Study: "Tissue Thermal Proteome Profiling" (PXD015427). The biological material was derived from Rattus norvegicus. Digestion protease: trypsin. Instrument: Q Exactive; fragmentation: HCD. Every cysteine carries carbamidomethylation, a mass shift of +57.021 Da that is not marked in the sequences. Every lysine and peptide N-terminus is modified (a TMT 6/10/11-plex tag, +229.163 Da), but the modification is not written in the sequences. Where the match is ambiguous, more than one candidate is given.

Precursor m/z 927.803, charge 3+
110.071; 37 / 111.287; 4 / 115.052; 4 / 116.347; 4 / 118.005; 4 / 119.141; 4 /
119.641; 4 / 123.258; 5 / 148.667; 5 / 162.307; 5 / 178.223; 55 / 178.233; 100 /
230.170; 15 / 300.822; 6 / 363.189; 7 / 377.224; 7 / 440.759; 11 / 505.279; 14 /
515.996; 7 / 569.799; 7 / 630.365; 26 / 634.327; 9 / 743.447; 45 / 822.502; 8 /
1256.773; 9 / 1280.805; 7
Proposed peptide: ELGTLHEEETQEGSQKHEEL
How sure: 90%
Elemental formula: C112[13C]8H191N29[15N]2O44
Intensity explained: 40%
Backbone bonds with an ion: 6 of 19
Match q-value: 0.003
Peak labels:
110.071 imm. H
230.170 whole tag
440.759 b6²⁺
505.279 b7²⁺
569.799 b8²⁺
630.365 b4
634.327 b9²⁺
743.447 b5